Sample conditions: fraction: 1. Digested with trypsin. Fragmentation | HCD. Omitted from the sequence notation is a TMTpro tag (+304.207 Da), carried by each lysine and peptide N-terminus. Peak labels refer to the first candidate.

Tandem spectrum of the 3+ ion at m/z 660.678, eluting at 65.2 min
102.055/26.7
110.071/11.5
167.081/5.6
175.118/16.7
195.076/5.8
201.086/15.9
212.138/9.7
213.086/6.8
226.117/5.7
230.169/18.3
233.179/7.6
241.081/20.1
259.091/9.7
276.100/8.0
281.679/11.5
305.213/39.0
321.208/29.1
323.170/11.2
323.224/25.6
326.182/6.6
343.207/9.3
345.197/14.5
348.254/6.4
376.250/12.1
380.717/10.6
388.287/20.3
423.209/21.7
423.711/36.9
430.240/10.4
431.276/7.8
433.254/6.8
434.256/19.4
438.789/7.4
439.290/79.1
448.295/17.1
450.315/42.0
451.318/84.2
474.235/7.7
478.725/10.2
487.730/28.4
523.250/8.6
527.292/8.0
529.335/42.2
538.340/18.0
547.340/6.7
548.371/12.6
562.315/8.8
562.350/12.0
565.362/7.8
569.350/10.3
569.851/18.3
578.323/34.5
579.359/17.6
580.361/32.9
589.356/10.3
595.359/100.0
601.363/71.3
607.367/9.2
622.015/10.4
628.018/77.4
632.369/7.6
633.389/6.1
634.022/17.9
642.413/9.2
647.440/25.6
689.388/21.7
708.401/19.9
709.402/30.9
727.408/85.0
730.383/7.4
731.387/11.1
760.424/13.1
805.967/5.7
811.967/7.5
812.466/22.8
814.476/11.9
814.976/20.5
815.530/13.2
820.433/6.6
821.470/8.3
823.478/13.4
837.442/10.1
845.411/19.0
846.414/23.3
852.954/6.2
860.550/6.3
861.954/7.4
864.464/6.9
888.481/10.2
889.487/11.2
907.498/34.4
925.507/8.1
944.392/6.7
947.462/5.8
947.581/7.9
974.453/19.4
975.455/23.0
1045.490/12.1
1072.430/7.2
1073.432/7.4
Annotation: 175.118: y1 +R, 343.207: y3 +PA, 430.240: y4 +S, 727.408: y7 +PSL, 376.250: b1 +A, 326.182: y3-NH3, 709.402: y7-H2O, 907.498: y9-H3PO4, 439.290: b3-H3PO4 2+, 578.323: b5-H3PO4 2+, 348.254: a1, 628.018: precursor-H3PO4 3+, 305.213: cleaved tag
Peptide call: AKS[Phospho]PT[Phospho]PSLSPAR (confidence 99%)
PTMs: phosphorylation on S3 and phosphorylation on T5 | Elemental formula: C68[13C]14H142N18[15N]4O29P2 | Theoretical neutral mass: 1979.0139 Da | Explained intensity: 24% | Cleavages seen: 5 of 11 | Measured neutral mass: 1979.012 Da